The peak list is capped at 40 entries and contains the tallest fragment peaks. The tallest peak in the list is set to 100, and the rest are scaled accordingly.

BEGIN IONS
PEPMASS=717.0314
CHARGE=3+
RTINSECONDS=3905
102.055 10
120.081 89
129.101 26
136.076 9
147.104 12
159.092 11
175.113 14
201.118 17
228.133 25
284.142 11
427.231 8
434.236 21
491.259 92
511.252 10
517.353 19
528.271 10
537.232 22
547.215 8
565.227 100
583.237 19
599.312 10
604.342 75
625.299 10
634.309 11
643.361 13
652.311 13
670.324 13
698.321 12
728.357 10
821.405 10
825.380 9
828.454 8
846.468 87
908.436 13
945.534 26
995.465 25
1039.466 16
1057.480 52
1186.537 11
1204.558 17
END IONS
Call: QANLTAEDVDFVEIIGGTTR
Chance of being right: 99%
Modifications: none; Calculated monoisotopic mass: 2148.0699 Da; Error: +1.2 ppm; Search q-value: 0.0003; Residues whose order the peaks leave open: Q1-L4, D8-D10, E13-I14, G17-R20
Labelled peaks: immonium E = 102.055; immonium F = 120.081; int(NL) = 228.133; b4 = 427.231; y4 = 434.236; y5 = 491.259; b5-NH3 = 511.252; b5 = 528.271; b6 = 599.312; y6 = 604.342; b7 = 728.357; b8-H2O = 825.380; y8-H2O = 828.454; y8 = 846.468; y9 = 945.534; b10-H2O = 1039.466; b10 = 1057.480; b11-H2O = 1186.537; b11 = 1204.558

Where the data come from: Peptides were produced with trypsin as the protease.